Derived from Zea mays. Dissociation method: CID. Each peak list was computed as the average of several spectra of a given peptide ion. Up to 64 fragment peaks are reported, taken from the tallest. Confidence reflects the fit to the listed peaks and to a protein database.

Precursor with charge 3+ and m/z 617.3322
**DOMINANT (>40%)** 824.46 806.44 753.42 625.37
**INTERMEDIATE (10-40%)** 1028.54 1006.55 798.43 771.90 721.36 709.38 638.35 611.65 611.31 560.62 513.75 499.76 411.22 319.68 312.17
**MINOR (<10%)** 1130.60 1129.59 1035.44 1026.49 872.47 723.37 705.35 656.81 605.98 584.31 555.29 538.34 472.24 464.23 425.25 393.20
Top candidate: GLHYLHTGFAQSIIHR
Estimated confidence: 0.99
Competing matches: none
PTMs: none
Monoisotopic mass: 1848.9747 Da
Intensity explained: 52%
Bonds covered: 11 of 15
Residues the ladder does not order: G1-L2, Y4-L5, G8-F9, H15-R16
Peak labels:
312.17  y2+
425.25  y3+
538.34  y4+
625.37  y5+
753.42  y6+
824.46  y7+
1028.54  y9+
1129.59  y10+
771.90  y13++
560.62  y14+++
584.31  b5+
721.36  b6+
1026.49  b9+
513.75  b9++
656.81  b12++
611.31  parent-H2O+++
611.65  parent-NH3+++
1130.60  y10+ M+1